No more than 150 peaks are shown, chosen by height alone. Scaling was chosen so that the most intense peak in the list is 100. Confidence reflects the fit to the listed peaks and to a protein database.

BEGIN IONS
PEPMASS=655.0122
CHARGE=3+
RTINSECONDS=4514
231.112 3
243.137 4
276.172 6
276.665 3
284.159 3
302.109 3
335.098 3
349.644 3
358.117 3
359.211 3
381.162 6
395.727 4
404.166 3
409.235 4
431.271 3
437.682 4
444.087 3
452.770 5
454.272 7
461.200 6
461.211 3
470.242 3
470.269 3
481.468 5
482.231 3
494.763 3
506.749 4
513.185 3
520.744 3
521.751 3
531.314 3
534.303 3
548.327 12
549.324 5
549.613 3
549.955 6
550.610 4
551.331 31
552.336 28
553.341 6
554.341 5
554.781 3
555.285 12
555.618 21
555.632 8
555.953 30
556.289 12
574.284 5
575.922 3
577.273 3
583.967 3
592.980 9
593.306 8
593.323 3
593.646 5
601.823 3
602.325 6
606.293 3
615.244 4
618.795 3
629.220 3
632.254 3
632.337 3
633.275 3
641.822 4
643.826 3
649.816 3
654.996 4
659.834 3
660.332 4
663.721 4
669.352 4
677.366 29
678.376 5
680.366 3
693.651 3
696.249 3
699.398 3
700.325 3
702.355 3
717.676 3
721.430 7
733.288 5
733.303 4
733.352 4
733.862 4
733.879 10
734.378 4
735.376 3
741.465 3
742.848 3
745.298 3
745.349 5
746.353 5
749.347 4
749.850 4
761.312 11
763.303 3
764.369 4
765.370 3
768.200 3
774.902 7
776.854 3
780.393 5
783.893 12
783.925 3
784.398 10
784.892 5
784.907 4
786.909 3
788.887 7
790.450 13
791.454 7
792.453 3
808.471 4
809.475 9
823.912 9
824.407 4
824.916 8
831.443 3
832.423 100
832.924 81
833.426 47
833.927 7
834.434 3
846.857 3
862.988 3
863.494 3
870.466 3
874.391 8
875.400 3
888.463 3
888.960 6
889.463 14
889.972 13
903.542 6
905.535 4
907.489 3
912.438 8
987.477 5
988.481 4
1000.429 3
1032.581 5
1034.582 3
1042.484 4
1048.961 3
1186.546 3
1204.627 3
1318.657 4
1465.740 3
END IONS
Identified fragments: 548.33: y4 | 677.37: y5 | 790.45: y6 | 395.73: y6++ | 903.54: y7 | 1032.58: y8 | 602.33: y10++ | 1318.66: y11 | 659.83: y11++ | 1465.74: y12 | 783.89: y13++ | 832.42: y14++ | 555.29: y14+++ | 888.96: y15++ | 592.98: y15+++ | 660.33: y5-NH3 | 593.32: y10-H2O++ | 774.90: y13-H2O++ | 823.91: y14-NH3++ | 1042.48: b10-H2O | 461.20: int PTFD | 555.62: y14+++ iso1 | 555.95: y14+++ iso2 | 556.29: y14+++ iso3 | 784.40: y13++ iso1 | 784.89: y13++ iso2 | 791.45: y6 iso1 | 792.45: y6 iso2 | 824.41: y14-NH3++ iso1 | 832.92: y14++ iso1 | 833.43: y14++ iso2 | 833.93: y14++ iso3
First choice: SVLPTFDGNELLEC(cam)IKK, probability 0.99
Chemical formula: C87H143N21O28S | Mass error: +0.8 ppm | Backbone bonds with an ion: 11 of 16

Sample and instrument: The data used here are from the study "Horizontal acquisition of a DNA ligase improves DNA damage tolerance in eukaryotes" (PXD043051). Organism: Adineta vaga. Conditions of this sample: material: whole animal soluble protein extract. Digestion enzyme: trypsin. Instrument used: timsTOF Pro.